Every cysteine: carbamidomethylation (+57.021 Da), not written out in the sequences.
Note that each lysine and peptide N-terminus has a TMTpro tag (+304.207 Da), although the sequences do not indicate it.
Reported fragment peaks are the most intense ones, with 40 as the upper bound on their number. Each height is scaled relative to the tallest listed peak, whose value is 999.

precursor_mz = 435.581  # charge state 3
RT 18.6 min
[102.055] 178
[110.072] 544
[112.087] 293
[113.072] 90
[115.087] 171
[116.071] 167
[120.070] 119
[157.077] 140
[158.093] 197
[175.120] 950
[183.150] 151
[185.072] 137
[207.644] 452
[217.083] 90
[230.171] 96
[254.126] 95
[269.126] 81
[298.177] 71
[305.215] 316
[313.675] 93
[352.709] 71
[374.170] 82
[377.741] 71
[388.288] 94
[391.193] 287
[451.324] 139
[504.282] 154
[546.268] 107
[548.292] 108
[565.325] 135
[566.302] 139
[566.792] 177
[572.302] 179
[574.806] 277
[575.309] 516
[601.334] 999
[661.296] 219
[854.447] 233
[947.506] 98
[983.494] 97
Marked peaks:
m/z 175.120: y(1) +R
m/z 391.193: y(3) +SE
m/z 504.282: y(4) +I
m/z 601.334: y(5) +P
m/z 548.292: b(2) +EN
m/z 352.709: b(3)^2+ +R
m/z 158.093: y(1)-17
m/z 374.170: y(3)-17
m/z 854.447: y(7)-17
m/z 298.177: int PIS
m/z 102.055: immonium E
m/z 112.087: immonium R-17
m/z 305.215: whole tag
Candidate: ENRPISER (98%)
Molecular formula: C48[13C]7H94N16[15N]2O18
Calculated monoisotopic mass: 1303.7169 Da
Share of listed intensity explained: 46%
Cleavages seen: 5 of 7
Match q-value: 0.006
Protein match: Dedicator of cytokinesis protein 4 (Dock4, P59764)
Location: 229-236
Protein's organism: Mus musculus
Residues whose order the peaks leave open: E1-N2, S6-E7

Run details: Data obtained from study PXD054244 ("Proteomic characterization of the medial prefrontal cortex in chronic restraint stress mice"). Taxonomy: Mus musculus. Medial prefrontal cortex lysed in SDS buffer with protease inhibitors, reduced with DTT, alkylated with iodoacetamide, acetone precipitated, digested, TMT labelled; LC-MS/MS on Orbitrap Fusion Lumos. The sample: material: medial prefrontal cortex. Digestion enzyme: trypsin. Instrument of acquisition: Orbitrap Fusion Lumos.